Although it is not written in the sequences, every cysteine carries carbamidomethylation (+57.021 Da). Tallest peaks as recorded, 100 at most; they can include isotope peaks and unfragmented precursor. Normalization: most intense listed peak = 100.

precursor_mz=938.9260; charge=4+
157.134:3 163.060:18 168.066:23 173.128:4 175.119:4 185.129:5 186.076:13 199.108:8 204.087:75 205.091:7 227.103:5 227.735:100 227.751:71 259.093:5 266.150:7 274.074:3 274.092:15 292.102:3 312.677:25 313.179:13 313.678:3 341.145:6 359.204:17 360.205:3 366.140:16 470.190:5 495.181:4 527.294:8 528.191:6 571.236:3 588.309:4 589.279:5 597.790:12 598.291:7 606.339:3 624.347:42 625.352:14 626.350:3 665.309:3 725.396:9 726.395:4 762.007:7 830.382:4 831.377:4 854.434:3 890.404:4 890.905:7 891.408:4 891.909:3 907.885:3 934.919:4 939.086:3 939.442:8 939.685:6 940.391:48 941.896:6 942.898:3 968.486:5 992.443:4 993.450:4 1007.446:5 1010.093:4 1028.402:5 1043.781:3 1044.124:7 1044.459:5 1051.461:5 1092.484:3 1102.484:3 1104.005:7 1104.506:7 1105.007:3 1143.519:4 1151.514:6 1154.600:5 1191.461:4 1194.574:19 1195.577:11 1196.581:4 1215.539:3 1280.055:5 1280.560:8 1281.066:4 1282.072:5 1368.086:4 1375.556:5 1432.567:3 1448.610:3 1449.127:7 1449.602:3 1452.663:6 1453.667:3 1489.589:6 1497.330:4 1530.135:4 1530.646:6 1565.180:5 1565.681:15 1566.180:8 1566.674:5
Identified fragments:
mz,ion
157.134,a2
175.119,y1
185.129,b2
266.150,PPA internal
312.677,y6²⁺
313.179,y6²⁺+i
313.678,y6²⁺+2i
341.145,PEN internal
359.204,y3
360.205,y3+i
470.190,EPEN internal
527.294,y5
571.236,PENET internal
589.279,y11-NH3²⁺
597.790,y11²⁺
598.291,y11²⁺+i
606.339,y6-H2O
624.347,y6
625.352,y6+i
626.350,y6+2i
725.396,y7
726.395,y7+i
854.434,y8
941.896,b18-H2O²⁺
968.486,y9
1007.446,b19²⁺
1092.484,b21-H2O²⁺
1194.574,y11
1195.577,y11+i
1196.581,y11+2i
1215.539,b23²⁺
1280.055,b24²⁺
1280.560,b24²⁺+i
1281.066,b24²⁺+2i
1452.663,y13
1453.667,y13+i
1565.180,b29²⁺
1565.681,b29²⁺+i
1566.180,b29²⁺+2i
1566.674,b29²⁺+3i
Peptide call: LAEGEEEKPEPDGSSEESISTVEEPENETPPAPSR - very likely
Modifications: none
Chemical formula: C155H242N40O68
Calculated mass: 3751.6708 Da
Mass error: +1.1 ppm
Explained intensity: 34%
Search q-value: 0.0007
Neutral mass: 3751.675 Da

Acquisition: The digest was prepared with trypsin. Fragmentation = HCD.